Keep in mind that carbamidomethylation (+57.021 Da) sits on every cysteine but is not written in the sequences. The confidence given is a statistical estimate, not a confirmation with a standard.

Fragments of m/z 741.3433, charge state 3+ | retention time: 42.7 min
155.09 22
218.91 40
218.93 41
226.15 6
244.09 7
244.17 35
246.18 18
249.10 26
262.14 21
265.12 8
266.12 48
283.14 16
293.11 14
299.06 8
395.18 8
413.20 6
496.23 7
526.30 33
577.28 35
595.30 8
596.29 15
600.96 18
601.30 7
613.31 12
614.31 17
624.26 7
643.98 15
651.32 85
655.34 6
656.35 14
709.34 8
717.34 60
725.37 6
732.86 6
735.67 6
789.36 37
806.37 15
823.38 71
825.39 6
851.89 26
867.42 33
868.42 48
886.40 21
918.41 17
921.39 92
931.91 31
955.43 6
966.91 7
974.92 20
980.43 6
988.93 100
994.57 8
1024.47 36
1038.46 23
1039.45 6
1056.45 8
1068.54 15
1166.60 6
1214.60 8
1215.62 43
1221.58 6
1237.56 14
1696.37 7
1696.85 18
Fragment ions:
246.18  y2
577.28  y5
789.36  y7
395.18  y7(2+)
918.41  y8
651.32  y11(2+)
643.98  y16(3+)
293.11  b2
806.37  b6
921.39  b7
717.34  b11(2+)
823.38  b13(2+)
851.89  b14(2+)
931.91  b15(2+)
988.93  b16(2+)
1038.46  b17(2+)
265.12  a2
735.67  parent-NH3(3+)
Match: YEELRDDNRLEPDGCNVK
Assignment confidence: firm, 99%
Chemical formula: C91H144N28O35S
Precursor mass error: +0.5 ppm
Explained intensity: 46%
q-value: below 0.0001
Source protein: Large ribosomal subunit protein uL16 (RpL10, O61231)
Observed mass: 2221.008 Da
Order not fixed by the main ion series: Y1-E2, E3-D6, N8-L10, P12-D13

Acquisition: The sample was taken from Drosophila melanogaster. Sample conditions: material: flight muscle. Digestion: trypsin. Peptides were fragmented with HCD and the spectra were recorded on Q Exactive HF.